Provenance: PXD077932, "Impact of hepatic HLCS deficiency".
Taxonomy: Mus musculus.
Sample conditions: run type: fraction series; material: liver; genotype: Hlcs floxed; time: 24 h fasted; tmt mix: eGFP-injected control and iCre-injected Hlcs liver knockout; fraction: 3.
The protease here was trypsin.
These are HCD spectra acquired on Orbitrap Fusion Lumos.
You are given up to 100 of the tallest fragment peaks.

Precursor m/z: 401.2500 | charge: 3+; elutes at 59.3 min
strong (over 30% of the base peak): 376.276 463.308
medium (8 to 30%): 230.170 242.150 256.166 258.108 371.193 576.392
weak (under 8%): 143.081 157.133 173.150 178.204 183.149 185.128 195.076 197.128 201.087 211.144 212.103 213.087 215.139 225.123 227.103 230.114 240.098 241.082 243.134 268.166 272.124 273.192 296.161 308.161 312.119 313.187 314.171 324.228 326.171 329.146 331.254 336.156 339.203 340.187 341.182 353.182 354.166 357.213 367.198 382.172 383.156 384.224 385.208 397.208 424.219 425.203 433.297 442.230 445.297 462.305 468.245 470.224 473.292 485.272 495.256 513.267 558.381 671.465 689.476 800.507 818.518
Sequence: AALQELLSK[+229.1629] - almost certain, 99%
Chemical formula: C51[13C]4H97N12[15N]O16
Monoisotopic mass: 1200.7281 Da
Precursor mass error: +0.1 ppm
Share of listed intensity explained: 77%
Cleavages seen: 7 of 8
Protein: Small ribosomal subunit protein eS25 (Rps25, P62852)
Position in protein: 86-94
Species: Mus musculus
Observed mass: 1200.728 Da
Order taken from the database: none
Fragment assignments: 376.28 y(1) +K[+229.1629] | 463.31 y(2) +S | 576.39 y(3) +L | 689.48 y(4) +L | 818.52 y(5) +E | 143.08 b(2) +AA | 256.17 b(3) +L | 384.22 b(4) +Q | 513.27 b(5) +E | 445.30 y(2)-H2O | 558.38 y(3)-H2O | 671.47 y(4)-H2O | 800.51 y(5)-H2O | 367.20 b(4)-NH3 | 495.26 b(5)-H2O | 485.27 a(5) | 157.13 internal-AL-CO | 185.13 internal-AL | 215.14 internal-EL-CO | 225.12 internal-EL-H2O | 230.11 internal-QE-CO | 240.10 internal-QE-H2O | 242.15 internal-LQ | 243.13 internal-EL | 258.11 internal-QE | 313.19 internal-ALQ | 353.18 internal-LQE-H2O | 371.19 internal-LQE | 442.23 internal-ALQE | 230.17 tag ion